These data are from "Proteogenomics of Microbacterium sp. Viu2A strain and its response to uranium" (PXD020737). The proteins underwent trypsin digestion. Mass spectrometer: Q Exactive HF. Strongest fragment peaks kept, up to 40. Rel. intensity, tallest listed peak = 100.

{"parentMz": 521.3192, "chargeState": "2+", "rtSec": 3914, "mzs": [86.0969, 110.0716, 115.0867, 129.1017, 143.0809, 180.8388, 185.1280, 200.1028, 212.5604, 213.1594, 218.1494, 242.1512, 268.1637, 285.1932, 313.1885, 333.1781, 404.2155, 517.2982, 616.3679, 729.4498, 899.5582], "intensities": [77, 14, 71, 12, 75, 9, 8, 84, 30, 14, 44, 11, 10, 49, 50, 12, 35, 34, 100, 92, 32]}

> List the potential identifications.
AAGLIVIADAK
Est. probability: 0.99

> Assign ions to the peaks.
616.3679 y6; 729.4498 y7; 200.1028 b3; 86.0969 Imm-L/I; 143.0809 b2; 115.0867 a2; 313.1885 b4; 285.1932 a4; 218.1494 y2; 404.2155 y4; 517.2982 y5; 899.5582 y9; 213.1594 internal IV; 333.1781 y3; 129.1017 y1-H2O; 242.1512 internal AGL; 185.1280 internal IA

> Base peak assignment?
m/z 616.3679 corresponds to y6, i.e. the last 6 residues (VIADAK), charge 1+.